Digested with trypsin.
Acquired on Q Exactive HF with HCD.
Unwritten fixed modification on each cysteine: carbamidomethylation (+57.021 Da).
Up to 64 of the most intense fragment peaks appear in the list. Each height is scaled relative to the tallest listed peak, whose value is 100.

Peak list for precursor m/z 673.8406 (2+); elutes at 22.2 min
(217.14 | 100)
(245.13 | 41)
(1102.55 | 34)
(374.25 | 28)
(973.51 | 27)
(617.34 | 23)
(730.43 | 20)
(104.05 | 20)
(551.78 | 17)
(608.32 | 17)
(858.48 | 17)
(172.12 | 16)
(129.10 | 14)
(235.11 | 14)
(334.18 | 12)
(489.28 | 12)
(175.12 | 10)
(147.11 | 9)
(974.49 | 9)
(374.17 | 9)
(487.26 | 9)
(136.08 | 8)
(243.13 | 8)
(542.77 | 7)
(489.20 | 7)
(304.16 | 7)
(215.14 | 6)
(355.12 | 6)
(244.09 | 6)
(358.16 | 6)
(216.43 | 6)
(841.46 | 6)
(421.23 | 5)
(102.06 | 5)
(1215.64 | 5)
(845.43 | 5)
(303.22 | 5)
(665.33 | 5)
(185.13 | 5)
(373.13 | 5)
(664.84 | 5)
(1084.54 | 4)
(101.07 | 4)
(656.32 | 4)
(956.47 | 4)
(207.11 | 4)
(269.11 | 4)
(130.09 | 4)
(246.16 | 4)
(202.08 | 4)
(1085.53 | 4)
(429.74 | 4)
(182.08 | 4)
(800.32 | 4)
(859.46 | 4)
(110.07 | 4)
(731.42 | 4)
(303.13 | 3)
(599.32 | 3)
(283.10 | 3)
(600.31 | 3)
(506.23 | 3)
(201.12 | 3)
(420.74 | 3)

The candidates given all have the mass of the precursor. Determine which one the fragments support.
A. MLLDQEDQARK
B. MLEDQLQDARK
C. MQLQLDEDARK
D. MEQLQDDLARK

Which one? B, MLEDQLQDARK.

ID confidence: 0.99
Peak assignments: 217.14 a2 | 245.13 b2 | 1102.55 y9 | 374.25 y3 | 973.51 y8 | 617.34 y5 | 730.43 y6 | 104.05 immonium M | 551.78 y9++ | 608.32 y10++ | 858.48 y7 | 129.10 y1-H2O | 489.28 y4 | 147.11 y1 | 374.17 b3 | 487.26 y8++ | 243.13 int(LE) | 542.77 y9-H2O++ | 489.20 b4 | 215.14 int(LE-CO) | 355.12 int(EDQ-H2O) | 244.09 int(DQ) | 358.16 int(LED) | 841.46 y7-NH3 | 421.23 y7-NH3++ | 102.06 immonium E | 1215.64 y10 | 303.22 y2 | 665.33 prec-NH3++ | 373.13 int(EDQ) | 664.84 prec-H2O++ | 1084.54 y9-H2O | 101.07 immonium Q | 956.47 y8-NH3 | 130.09 y1-NH3 | 1085.53 y9-NH3 | 429.74 y7++ | 599.32 y5-H2O | 600.31 y5-NH3 | 420.74 y7-H2O++